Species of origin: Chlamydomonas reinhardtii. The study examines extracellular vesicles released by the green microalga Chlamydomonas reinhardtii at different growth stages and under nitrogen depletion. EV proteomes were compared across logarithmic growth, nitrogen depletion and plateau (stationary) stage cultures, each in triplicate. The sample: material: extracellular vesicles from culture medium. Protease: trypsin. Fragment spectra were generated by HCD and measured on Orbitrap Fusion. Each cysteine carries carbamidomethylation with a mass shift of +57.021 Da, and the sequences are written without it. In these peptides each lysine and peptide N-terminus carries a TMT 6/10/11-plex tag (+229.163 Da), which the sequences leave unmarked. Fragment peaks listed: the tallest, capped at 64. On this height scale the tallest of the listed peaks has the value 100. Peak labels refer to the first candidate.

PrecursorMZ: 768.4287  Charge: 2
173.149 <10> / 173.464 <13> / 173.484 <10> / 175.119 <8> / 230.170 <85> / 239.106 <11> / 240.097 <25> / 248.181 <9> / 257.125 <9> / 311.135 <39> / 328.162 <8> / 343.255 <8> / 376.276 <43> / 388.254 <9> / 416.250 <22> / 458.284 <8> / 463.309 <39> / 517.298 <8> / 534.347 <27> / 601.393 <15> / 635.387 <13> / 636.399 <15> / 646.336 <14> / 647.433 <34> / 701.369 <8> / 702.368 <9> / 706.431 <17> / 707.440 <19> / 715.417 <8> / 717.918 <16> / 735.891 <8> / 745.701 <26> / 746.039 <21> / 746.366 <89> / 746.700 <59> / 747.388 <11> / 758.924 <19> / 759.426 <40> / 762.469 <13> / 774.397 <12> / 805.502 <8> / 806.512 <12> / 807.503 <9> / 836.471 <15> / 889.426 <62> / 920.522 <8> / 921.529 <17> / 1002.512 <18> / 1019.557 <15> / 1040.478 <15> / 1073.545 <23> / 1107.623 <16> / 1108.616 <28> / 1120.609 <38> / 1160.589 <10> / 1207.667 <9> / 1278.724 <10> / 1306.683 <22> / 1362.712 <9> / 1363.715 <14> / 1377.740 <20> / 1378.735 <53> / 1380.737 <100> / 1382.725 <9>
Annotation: 376.276 = y1; 463.309 = y2; 534.347 = y3; 647.433 = y4; 762.469 = y5; 1019.557 = y7; 1120.609 = y8; 416.250 = b1; 517.298 = b2; 646.336 = b3; 774.397 = b4; 889.426 = b5; 1002.512 = b6; 1073.545 = b7; 1160.589 = b8; 388.254 = a1; 759.426 = parent-18^2; 230.170 = cleaved tag
Candidate peptides:
  WTEQDLASK (0.99)
Elemental formula: C63[13C]8H112N14[15N]2O21
Monoisotopic mass: 1534.8397 Da
Precursor error: +2.0 ppm
Cleavages seen: 8 of 8
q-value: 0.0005
Taxon: Chlamydomonas reinhardtii
Order not fixed by the main ion series: none